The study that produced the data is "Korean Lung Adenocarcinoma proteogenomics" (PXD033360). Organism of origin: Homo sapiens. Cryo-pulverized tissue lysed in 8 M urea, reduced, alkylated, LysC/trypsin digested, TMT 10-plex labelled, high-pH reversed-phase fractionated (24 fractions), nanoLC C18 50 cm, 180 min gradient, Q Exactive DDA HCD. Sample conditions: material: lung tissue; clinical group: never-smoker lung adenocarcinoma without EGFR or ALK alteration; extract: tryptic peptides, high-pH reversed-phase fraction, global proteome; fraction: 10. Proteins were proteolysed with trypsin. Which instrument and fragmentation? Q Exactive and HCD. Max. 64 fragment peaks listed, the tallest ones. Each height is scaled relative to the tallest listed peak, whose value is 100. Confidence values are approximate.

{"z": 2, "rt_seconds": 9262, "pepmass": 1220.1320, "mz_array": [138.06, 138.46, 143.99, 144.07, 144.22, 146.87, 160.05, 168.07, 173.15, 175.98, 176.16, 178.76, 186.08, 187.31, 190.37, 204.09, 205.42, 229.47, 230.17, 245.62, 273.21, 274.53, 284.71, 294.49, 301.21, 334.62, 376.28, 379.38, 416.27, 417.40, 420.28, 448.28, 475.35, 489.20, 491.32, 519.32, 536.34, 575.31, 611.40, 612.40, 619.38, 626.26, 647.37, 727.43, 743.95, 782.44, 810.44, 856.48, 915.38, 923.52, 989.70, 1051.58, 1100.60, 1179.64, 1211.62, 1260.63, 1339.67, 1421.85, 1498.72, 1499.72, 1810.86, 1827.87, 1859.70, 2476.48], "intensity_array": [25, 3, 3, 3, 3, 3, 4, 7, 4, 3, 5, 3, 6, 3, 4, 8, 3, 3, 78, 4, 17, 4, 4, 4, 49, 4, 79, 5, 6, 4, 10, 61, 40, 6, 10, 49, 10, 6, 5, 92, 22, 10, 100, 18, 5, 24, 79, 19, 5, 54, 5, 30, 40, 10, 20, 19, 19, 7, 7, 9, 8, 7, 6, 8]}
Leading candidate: [TMT6plex]-AFAQYLQQC[Carbamidomethyl]PFEDHVK[TMT6plex]
Assignment confidence: 99%
Mods: a TMT 6/10/11-plex tag on the N-terminus, carbamidomethylation on C9 and a TMT 6/10/11-plex tag on K16 | Formula: C106[13C]8H169N25[15N]2O30S | Mass error: +1.5 ppm | Intensity explained: 83% | Bonds covered: 14 of 15 | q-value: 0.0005 | Protein: Albumin (ALB, P02768) | Species: Homo sapiens | Precursor neutral mass: 2438.249 Da | Order not fixed by the main ion series: P10-F11
Explained peaks: 647.37 b_4, 612.40 y_3, 810.44 b_5, 376.28 y_1, 230.17 tag ion, 448.28 b_2, 923.52 b_6, 519.32 b_3, 301.21 b_1, 1100.60 y_7, 475.35 y_2, 1051.58 b_7, 782.44 a_5, 619.38 a_4, 1211.62 prec-NH3 2+, 1260.63 y_8, 856.48 y_5, 1339.67 b_9, 727.43 y_4, 273.21 a_1, 420.28 a_2, 1179.64 b_8, 491.32 a_3, 626.26 int(PFEDH), 1499.72 y_10-NH3, 1827.87 b_13, 489.20 int(PFED)